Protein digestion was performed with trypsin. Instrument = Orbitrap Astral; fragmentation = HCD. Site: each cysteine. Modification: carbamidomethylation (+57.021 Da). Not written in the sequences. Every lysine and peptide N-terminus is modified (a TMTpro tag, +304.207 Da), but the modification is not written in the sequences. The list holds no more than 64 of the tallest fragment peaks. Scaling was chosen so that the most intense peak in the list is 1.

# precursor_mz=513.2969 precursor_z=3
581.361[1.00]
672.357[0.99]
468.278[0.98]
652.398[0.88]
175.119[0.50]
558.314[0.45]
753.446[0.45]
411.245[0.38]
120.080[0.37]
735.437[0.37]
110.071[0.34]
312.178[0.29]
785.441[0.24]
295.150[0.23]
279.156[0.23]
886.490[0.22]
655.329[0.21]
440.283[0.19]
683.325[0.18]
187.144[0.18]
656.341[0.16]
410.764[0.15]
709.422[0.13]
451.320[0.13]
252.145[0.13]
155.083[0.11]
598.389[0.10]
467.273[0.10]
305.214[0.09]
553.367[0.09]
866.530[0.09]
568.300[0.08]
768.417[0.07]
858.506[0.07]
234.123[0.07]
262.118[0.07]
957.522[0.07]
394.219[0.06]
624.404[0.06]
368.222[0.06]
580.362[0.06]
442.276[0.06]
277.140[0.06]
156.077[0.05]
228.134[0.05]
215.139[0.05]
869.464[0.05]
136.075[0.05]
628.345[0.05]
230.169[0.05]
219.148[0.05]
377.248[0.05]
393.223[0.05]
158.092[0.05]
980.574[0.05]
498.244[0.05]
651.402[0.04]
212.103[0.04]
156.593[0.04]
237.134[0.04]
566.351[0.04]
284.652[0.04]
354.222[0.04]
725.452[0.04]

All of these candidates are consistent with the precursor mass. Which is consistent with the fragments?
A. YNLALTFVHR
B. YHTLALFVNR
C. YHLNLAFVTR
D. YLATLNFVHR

Option D: YLATLNFVHR. Matched fragment ions of the b and y series: 7 for A, 3 for B, 3 for C and 16 for D.

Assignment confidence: 99%
Annotated peaks:
175.119 → y1
312.178 → y2
156.593 → y2²⁺
411.245 → y3
558.314 → y4
672.357 → y5
785.441 → y6
393.223 → y6²⁺
886.490 → y7
957.522 → y8
468.278 → b1
581.361 → b2
652.398 → b3
753.446 → b4
866.530 → b5
980.574 → b6
158.092 → y1-NH3
295.150 → y2-NH3
394.219 → y3-NH3
655.329 → y5-NH3
768.417 → y6-NH3
869.464 → y7-NH3
735.437 → b4-H2O
440.283 → a1
553.367 → a2
624.404 → a3
725.452 → a4
187.144 → TL-CO internal
215.139 → TL internal
228.134 → LN internal
234.123 → NF-CO internal
237.134 → VH internal
262.118 → NF internal
498.244 → NFVH internal
110.071 → imm H
120.080 → imm F
136.075 → imm Y
305.214 → cleaved tag